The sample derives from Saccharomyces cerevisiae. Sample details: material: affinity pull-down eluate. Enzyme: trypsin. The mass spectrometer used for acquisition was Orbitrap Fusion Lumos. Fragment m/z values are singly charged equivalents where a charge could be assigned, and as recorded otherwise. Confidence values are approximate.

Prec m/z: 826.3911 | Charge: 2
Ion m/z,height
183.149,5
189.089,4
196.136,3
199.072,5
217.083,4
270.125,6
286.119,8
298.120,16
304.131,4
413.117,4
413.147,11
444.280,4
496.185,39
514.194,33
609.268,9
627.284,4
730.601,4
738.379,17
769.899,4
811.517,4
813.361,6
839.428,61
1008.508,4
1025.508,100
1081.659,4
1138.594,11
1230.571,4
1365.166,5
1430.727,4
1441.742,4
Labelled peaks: 738.379: y6, 839.428: y7 +T, 1025.508: y8 +W, 1138.594: y9 +L, 298.120: b2 +(-17.03)-QW, 413.147: b3 +D, 514.194: b4 +T, 627.284: b5 +L, 813.361: b6 +W, 496.185: b4-18, 609.268: b5-18, 270.125: a2, 189.089: internal-TS, 199.072: internal-DT-18, 217.083: internal-DT
Top candidate: (-17.03)-QWDTLWTSSEFIR 0.98
Formula: C77H106N18O23 | Share of listed intensity explained: 84% | Cleavages seen: 6 of 12 | Protein: D-arabinono-1,4-lactone oxidase (ALO1, P54783) | Taxon: Saccharomyces cerevisiae | Observed mass: 1650.768 Da | Order not fixed by the main ion series: Q1-W2, S8-R13